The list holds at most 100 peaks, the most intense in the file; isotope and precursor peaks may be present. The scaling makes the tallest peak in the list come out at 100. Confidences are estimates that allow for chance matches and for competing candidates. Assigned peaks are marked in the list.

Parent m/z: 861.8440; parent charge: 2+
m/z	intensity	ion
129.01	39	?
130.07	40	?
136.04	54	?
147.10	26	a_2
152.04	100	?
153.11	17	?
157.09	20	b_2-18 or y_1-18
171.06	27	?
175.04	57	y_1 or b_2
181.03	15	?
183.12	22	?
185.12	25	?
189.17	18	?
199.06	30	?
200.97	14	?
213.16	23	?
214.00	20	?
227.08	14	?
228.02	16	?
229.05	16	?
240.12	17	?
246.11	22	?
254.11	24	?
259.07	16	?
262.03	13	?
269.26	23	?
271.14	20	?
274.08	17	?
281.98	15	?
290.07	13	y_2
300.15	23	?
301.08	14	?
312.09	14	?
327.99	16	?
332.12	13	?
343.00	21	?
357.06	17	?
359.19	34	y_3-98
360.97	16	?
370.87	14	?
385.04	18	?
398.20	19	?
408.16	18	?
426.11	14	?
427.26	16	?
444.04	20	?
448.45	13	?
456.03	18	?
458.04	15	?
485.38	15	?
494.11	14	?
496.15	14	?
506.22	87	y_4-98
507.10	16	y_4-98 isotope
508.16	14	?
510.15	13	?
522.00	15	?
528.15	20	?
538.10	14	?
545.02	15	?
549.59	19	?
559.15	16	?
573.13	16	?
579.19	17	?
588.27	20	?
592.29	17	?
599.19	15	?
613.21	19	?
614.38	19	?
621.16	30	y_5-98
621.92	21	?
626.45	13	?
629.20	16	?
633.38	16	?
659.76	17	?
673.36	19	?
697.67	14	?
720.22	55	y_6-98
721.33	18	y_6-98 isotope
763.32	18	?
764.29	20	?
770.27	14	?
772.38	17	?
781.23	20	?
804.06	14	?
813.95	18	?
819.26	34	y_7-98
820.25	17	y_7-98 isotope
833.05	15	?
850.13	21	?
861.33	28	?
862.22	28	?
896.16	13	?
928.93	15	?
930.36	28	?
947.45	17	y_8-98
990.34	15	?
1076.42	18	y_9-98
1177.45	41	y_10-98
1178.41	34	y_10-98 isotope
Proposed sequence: SSGSETEQVVDFS[Phospho]DR, 99%
Monoisotopic mass: 1721.6782 Da; Bond coverage: 1 of 14; Protein: Histone acetyltransferase KAT7 (Kat7, Q5SVQ0); Measured neutral mass: 1721.673 Da

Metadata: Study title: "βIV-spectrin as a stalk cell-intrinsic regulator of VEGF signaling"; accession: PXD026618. Taxonomy: Mus musculus. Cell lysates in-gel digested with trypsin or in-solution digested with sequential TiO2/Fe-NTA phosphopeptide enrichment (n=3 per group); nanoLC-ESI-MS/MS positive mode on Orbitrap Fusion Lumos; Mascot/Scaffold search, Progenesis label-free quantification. Experimental condition: material: endothelial cells; extract: phosphopeptide enrichment, TiO2. Acquisition was done on Orbitrap Fusion Lumos. Fragment tolerance: 0.5 m/z.